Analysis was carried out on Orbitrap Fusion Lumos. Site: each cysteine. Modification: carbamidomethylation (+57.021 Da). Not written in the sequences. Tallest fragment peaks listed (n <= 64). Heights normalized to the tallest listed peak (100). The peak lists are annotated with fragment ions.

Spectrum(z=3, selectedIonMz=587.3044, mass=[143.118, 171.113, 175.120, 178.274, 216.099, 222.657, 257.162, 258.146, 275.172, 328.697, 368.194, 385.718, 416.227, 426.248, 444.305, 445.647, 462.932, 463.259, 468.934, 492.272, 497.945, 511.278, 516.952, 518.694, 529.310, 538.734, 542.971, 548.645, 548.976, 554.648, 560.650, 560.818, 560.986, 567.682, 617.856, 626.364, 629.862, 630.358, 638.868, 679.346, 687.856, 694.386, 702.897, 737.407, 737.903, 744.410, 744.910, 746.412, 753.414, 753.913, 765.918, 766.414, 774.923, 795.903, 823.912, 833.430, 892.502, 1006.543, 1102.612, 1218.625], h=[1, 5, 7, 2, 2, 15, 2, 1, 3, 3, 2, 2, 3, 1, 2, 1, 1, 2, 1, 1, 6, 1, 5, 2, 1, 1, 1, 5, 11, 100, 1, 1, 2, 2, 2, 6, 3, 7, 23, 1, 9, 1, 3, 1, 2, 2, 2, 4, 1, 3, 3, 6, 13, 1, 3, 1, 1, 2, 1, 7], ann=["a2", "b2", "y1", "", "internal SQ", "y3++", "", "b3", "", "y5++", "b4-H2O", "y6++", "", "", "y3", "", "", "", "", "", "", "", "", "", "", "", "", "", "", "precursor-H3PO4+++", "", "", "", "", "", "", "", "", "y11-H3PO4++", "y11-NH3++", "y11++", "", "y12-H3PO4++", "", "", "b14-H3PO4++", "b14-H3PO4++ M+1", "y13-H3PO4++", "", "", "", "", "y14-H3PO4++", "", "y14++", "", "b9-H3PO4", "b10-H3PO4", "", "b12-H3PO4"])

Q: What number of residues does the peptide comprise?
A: 15 residues in total.

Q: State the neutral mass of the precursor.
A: 1758.891 Da, from (m/z − 1.00728) × 3.

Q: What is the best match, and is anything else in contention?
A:
1. LGSQPIRAS[Phospho]NPDLRR	firm, 99%

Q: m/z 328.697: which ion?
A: Peak m/z 328.697 -> y5++: the last 5 residues (PDLRR), charge 2+.

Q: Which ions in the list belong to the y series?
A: y1, y3, y5, y6, y11 and y14.

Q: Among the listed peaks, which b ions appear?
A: b2 and b3.

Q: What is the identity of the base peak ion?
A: The ion at m/z 554.648 is precursor-H3PO4+++, corresponding to the whole peptide after loss of phosphoric acid.